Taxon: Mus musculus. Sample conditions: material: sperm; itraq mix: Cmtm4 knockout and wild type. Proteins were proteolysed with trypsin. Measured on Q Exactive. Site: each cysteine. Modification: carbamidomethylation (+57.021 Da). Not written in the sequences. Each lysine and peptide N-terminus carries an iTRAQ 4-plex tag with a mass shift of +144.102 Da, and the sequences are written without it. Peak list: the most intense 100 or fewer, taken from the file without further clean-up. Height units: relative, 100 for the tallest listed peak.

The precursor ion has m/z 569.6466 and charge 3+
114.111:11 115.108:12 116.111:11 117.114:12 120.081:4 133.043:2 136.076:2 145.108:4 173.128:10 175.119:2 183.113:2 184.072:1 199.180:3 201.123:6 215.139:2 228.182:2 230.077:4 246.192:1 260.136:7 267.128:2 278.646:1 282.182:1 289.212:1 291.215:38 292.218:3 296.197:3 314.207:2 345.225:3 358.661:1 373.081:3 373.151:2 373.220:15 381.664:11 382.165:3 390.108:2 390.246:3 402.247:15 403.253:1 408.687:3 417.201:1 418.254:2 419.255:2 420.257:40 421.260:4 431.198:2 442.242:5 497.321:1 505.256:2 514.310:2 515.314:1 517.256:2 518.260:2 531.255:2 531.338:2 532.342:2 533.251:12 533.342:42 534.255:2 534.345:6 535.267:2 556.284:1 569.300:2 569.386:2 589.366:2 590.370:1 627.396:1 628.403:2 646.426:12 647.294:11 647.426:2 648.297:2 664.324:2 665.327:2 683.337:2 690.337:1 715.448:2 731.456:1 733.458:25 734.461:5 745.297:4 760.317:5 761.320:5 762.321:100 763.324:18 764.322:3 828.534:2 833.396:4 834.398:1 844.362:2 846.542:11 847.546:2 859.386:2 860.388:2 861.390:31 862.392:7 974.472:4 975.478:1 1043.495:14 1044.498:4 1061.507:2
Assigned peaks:
mz,ion
291.215,y1
420.257,y2
533.342,y3
646.426,y4
733.458,y5
846.542,y6
260.136,b1
373.220,b2
533.251,b3
647.294,b4
762.321,b5
861.390,b6
974.472,b7
1061.507,b8
402.247,y2-H2O
715.448,y5-H2O
828.534,y6-H2O
745.297,b5-NH3
844.362,b6-NH3
1043.495,b8-H2O
345.225,a2
505.256,a3
833.396,a6
173.128,int(LS-CO)
183.113,int(LS-H2O)
201.123,int(LS)
230.077,int(ND)
296.197,int(LSL-H2O)
314.207,int(LSL)
390.108,int(CND)
133.043,Imm-C(cam)
145.108,cleaved tag
114.111,reporter
115.108,reporter
116.111,reporter
117.114,reporter
292.218,y1+i
403.253,y2-H2O+i
421.260,y2+i
534.255,b3+i
534.345,y3+i
647.426,y4+i
648.297,b4+i
734.461,y5+i
763.324,b5+i
764.322,b5+2i
834.398,a6+i
847.546,y6+i
862.392,b6+i
975.478,b7+i
1044.498,b8-H2O+i
Putative IDs:
1) DICNDVLSLLEK 99%
Formula: C68[13C]6H127N17[15N]2O24S
Calculated monoisotopic mass: 1705.9164 Da
Intensity explained: 83%
From protein: 14-3-3 protein zeta/delta (Ywhaz, P63101)
Measured neutral mass: 1705.918 Da
Order taken from the database: none